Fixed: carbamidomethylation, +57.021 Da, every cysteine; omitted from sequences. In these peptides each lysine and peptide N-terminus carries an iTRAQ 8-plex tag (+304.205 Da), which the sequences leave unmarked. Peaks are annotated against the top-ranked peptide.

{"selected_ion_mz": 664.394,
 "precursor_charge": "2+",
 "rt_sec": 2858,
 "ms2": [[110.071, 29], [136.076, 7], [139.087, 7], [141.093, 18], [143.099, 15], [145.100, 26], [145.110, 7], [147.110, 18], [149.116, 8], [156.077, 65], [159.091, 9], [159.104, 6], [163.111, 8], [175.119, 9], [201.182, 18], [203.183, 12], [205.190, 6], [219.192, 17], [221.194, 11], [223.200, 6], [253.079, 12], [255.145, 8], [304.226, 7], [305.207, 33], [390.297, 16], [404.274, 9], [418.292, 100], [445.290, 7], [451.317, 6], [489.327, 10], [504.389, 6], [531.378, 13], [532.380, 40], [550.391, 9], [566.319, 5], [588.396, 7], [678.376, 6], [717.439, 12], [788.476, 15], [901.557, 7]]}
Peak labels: 418.292 (b1), 156.077 (y1), 305.207 (tag ion), 110.071 (imm. H), 390.297 (a1), 788.476 (b5), 717.439 (b4), 489.327 (b2), 255.145 (y2), 901.557 (b6), 588.396 (b3)
Leading candidate: LAVEALTAVH
Chance of being right: 99%
Alternatives: none close
Formula: C53[13C]7H102N15[15N]O17 | Theoretical neutral mass: 1326.7814 Da | Share of listed intensity explained: 48% | Backbone bonds with an ion: 8 of 9 | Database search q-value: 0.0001 | Source protein: Carboxypeptidase B (C7M84_014289, A0A423STW6) | Position in protein: 82-91 | Species: Penaeus vannamei | Precursor neutral mass: 1326.773 Da | Residues whose order the peaks leave open: T7-A8

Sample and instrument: The sample was taken from Penaeus vannamei. Experimental condition: material: hepatopancreas; treatment: white spot syndrome virus infection; time: 12 h post infection. Peptides were produced with trypsin as the protease. The measurements were made on Q Exactive HF.